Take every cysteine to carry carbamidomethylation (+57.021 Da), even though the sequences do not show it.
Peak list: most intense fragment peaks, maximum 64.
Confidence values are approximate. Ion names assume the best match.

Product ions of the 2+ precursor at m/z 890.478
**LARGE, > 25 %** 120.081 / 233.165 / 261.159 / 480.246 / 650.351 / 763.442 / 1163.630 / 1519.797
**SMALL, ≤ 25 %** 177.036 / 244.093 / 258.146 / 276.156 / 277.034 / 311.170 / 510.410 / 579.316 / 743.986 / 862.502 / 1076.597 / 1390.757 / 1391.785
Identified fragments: imm(F) at 120.081, a2 at 233.165, internal EGG at 244.093, y2-H2O at 258.146, b2 at 261.159, y2 at 276.156, y4 at 480.246, y5 at 579.316, y6 at 650.351, y7 at 763.442, y8 at 862.502, y10 at 1076.597, y11 at 1163.630, y14 at 1390.757, y15 at 1519.797
Suggested sequence: FIEGGISDVVLAVGFEK 99%
Calculated mass: 1778.9455 Da; Share of listed intensity explained: 92%; Protein match: Sterol carrier protein 2 (LOC113497353, A0A7E5VWG5); Precursor neutral mass: 1778.941 Da

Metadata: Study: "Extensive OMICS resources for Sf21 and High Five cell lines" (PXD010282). Species in the dataset: Spodoptera frugiperda and Trichoplusia ni. The sample: strain: High Five; material: cells; extract: tryptic peptides, high pH reversed-phase prefractionated; method: MaxQuant Andromeda peak list, HCD FTMS. Protease for the digest: trypsin. Multiply charged fragments may be listed at their singly charged m/z, since the data were charge-deconvoluted.